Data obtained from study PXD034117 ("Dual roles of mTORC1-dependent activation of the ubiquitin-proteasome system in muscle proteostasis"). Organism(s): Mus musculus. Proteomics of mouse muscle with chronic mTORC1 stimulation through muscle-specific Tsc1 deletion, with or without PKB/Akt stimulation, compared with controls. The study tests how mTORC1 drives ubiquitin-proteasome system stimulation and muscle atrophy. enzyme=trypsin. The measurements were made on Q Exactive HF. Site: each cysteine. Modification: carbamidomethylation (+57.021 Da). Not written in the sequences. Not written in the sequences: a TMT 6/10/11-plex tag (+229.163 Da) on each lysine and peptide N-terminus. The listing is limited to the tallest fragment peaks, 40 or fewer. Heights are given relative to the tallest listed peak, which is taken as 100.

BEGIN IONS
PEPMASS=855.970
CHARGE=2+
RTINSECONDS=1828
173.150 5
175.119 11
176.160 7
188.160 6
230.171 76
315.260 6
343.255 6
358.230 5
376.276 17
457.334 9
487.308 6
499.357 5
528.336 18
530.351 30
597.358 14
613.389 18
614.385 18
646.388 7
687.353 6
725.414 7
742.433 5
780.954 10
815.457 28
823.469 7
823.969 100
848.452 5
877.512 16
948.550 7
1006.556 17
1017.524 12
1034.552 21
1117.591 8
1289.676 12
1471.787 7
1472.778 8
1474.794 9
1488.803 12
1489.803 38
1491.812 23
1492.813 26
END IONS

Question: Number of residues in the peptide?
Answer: Peptide length = 10 residues.

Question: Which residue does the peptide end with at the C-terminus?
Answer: That is lysine (K).

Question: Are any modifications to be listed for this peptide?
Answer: Yes, the peptide has oxidation on M7.

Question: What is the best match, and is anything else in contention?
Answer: IRDQYEM[Oxidation]PGK [0.99]

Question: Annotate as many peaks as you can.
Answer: 823.969 p-CH4SO^2+ | 230.171 tag ion | 530.351 y3 | 1034.552 b6 | 614.385 b3 | 613.389 y4-CH4SO | 1006.556 a6 | 376.276 y1 | 597.358 b3-NH3 | 1017.524 b6-NH3 | 1117.591 b7-CH4SO | 725.414 b4-NH3 | 343.255 b1 | 315.260 a1 | 499.357 b2 | 742.433 y5-CH4SO

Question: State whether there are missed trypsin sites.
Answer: The enzyme failed to cut after R2, giving a count of 1.

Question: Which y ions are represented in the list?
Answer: y1 and y3.

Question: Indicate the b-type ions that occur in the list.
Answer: b1, b2, b3 and b6.